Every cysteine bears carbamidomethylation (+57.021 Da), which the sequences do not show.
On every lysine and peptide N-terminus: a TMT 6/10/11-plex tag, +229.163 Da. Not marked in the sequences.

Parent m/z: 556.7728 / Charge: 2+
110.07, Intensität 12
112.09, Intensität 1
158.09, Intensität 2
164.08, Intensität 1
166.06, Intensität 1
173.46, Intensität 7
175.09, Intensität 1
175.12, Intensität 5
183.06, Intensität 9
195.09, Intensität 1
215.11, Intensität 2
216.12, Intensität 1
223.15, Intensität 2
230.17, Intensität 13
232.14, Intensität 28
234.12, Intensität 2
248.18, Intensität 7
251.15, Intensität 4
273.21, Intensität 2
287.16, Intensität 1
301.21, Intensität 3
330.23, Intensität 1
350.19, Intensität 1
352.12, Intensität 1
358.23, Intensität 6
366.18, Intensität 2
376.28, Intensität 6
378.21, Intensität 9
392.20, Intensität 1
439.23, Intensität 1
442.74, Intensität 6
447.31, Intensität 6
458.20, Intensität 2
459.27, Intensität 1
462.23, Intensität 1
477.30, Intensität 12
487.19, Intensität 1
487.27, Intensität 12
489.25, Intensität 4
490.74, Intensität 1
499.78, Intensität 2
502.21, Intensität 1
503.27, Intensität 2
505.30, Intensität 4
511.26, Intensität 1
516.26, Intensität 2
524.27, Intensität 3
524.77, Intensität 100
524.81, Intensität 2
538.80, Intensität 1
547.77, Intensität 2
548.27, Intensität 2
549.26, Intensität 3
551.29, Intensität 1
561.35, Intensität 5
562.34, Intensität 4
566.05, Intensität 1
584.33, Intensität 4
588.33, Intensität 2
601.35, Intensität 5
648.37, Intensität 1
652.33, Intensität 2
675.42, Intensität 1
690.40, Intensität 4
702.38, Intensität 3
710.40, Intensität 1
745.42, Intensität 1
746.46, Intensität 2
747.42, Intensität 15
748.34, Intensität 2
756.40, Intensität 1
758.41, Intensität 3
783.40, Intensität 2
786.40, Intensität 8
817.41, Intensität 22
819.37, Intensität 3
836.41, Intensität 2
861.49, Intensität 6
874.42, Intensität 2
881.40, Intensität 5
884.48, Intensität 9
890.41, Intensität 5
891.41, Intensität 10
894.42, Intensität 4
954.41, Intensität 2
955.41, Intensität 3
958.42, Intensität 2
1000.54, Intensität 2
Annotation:
112.09 Imm-R-NH3
158.09 y1-NH3
175.12 y1
215.11 y2-NH3
230.17 cleaved tag
232.14 y2
273.21 a1
301.21 b1
330.23 a2
358.23 b2
477.30 a3
505.30 b3
524.77 parent-CH4SO^2
547.77 parent-H2O^2
588.33 b4-CH4SO
652.33 b4
702.38 b5-CH4SO
748.34 y7-CH4SO
817.41 b6-CH4SO
874.42 b7-CH4SO
881.40 b6
Assignment: AGFM[Oxidation]NDGR - 0.99
PTMs: oxidation on M4 | Precursor mass error: +2.4 ppm | Share of listed intensity explained: 48% | Bonds covered: 6 of 7 | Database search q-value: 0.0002 | Protein match: Aldehyde oxidase (AOX1, Q06278) | Position in protein: 857-864 | Precursor neutral mass: 1111.531 Da

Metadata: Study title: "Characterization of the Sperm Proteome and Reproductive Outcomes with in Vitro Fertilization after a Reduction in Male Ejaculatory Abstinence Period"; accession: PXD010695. Taxon: Homo sapiens. The sample: material: sperm from semen; clinical group: normal. enzyme=trypsin. MS2 spectra: HCD, acquired on Orbitrap Fusion.